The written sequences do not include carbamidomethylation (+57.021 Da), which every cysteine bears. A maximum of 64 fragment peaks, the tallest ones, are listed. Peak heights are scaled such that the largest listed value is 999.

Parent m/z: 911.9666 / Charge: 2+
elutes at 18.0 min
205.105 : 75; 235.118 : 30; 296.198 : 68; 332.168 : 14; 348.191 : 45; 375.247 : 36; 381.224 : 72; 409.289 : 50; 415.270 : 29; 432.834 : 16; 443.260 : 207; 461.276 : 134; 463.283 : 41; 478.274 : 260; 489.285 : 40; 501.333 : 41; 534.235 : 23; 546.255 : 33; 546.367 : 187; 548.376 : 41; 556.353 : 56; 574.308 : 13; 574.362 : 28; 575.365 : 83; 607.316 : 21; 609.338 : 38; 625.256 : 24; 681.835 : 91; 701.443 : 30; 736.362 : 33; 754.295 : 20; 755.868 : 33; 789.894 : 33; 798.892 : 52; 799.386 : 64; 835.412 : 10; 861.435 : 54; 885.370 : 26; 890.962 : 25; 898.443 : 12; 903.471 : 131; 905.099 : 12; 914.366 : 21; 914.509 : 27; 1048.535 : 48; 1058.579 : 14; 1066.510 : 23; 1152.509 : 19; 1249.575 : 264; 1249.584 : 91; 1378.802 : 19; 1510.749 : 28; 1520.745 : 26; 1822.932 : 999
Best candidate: LLSFLPSNNTEEPPHK
ID confidence: firm
PTMs: none; Theoretical neutral mass: 1821.9261 Da; Matched intensity: 65%; Bonds covered: 8 of 15
Explained peaks:
| m/z | ion |
|---|---|
| 381.224 | y3 |
| 478.274 | y4 |
| 607.316 | y5 |
| 736.362 | y6 |
| 1152.509 | y10 |
| 1249.584 | y11 |
| 681.835 | y12++ |
| 798.892 | y14++ |
| 461.276 | b4 |
| 574.362 | b5 |
| 789.894 | y14-H2O++ |
| 296.198 | b3-H2O |
| 443.260 | b4-H2O |
| 556.353 | b5-H2O |
| 546.367 | a5 |
| 903.471 | precursor-NH3++ |
| 1822.932 | precursor |
| 348.191 | internal LSF |

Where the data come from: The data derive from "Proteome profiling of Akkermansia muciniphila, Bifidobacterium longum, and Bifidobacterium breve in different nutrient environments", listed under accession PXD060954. Sample species: Akkermansia muciniphila ATCC BAA-835. The sample: strain: ATCC BAA-835; treatment: monoculture; medium: BHI base medium; material: cell pellet; time: 24 h. The protein sample was treated with trypsin for digestion. Acquired on timsTOF Pro.